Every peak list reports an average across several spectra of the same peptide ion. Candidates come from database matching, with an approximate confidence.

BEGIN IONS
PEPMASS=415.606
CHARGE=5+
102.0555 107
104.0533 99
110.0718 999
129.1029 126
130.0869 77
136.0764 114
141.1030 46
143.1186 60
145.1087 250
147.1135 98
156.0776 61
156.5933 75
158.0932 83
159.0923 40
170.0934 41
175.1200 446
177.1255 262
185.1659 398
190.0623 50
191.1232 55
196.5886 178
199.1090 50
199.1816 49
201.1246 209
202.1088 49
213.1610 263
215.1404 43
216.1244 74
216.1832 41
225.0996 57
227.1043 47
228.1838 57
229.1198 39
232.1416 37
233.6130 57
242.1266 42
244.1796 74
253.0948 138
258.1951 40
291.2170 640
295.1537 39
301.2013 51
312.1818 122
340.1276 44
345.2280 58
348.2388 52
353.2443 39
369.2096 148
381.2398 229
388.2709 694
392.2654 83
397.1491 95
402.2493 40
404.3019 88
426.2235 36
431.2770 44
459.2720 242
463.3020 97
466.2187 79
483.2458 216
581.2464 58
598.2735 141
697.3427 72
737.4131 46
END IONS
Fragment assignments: 102.0555 [imm. E]; 104.0533 [imm. M]; 110.0718 [imm. H]; 145.1087 [cleaved tag]; 156.5933 [y2(2+)]; 158.0932 [y1-17]; 175.1200 [y1]; 191.1232 [b2(2+)]; 216.1832 [a1]; 233.6130 [y4-17(2+)]; 242.1266 [y4(2+)]; 244.1796 [b1]; 295.1537 [y2-17]; 312.1818 [y2]; 340.1276 [int. SHD]; 353.2443 [a2]; 369.2096 [b5(2+)]; 381.2398 [b2]; 397.1491 [int. GSHD]; 426.2235 [y3]; 466.2187 [y4-17]; 483.2458 [y4]; 581.2464 [y5-17]; 598.2735 [y5]; 697.3427 [y6]; 737.4131 [b5]
Candidates:
1. [iTRAQ4plex]-VHLENMGSHDIVDGNHR [99%]
Mods: an iTRAQ 4-plex tag on the N-terminus | Calculated mass: 2072.9932 Da | Share of listed intensity explained: 44% | Backbone bonds with an ion: 9 of 16 | Order not shown by the fragments: L3-N5, M6-I11

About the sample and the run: Taxonomy: Plasmodium falciparum. These are HCD spectra.